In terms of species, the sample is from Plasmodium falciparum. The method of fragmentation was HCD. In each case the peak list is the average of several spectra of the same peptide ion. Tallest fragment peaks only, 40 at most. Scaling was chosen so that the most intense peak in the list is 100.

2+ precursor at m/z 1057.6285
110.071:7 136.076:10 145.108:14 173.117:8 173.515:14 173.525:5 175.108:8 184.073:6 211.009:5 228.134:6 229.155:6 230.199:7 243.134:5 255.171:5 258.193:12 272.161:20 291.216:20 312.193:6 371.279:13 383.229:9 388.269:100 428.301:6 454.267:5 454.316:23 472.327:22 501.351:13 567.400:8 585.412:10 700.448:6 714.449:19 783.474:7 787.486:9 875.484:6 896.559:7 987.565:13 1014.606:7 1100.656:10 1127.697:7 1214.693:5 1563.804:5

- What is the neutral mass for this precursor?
  M = (m/z − 1.00728) × 2 = 2113.242 Da.

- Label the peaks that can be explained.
  291.216 (y1 +K(itraq4)) | 388.269 (y2 +P) | 501.351 (y3 +L) | 700.448 (y5 +AQ) | 787.486 (y6 +S) | 1014.606 (y8 +NL) | 1127.697 (y9 +L) | 258.193 (b1 +(itraq4)-L) | 371.279 (b2 +L) | 472.327 (b3 +T) | 585.412 (b4 +L) | 714.449 (b5 +E) | 987.565 (b7 +C(cam)L) | 1100.656 (b8 +L) | 1214.693 (b9 +N) | 454.316 (b3-H2O) | 567.400 (b4-H2O) | 230.199 (a1) | 228.134 (internal-LN) | 243.134 (internal-LE) | 272.161 (internal-LSA) | 145.108 (cleaved tag)

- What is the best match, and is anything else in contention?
  (itraq4)-LLTLEC(cam)LLNLSAQLPK(itraq4) 0.99